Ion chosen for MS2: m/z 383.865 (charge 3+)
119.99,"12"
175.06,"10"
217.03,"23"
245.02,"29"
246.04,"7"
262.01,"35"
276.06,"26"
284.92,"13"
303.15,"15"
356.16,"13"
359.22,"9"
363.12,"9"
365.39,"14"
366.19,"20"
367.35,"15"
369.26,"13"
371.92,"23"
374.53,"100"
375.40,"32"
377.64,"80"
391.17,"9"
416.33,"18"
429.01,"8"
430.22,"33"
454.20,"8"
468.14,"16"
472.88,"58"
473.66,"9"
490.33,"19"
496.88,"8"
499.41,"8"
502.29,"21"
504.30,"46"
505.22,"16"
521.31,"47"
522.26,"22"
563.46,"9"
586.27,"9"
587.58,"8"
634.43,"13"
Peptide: [Acetyl]-ALAAAGYDVEK, 95%
Bond coverage: 5 of 10; Precursor neutral mass: 1148.573 Da
Ion assignments:
* 276.06 = y(2)
* 502.29 = b(10)(2+)
* 490.33 = y(4)
* 369.26 = b(4)
* 356.16 = y(6)(2+)
* 391.17 = y(7)(2+)
* 429.01 = b(9)-H2O(2+)

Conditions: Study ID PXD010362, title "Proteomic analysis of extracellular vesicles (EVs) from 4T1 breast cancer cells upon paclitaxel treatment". Species of origin: Mus musculus. Conditions of this sample: strain: 4T1; material: extracellular vesicles; treatment: vehicle (cremophor); time: 72 h; medium: EV-depleted medium with 5% FBS. Source instrument: LTQ Orbitrap Elite. Low-resolution MS/MS; allow 0.5 m/z on fragment masses.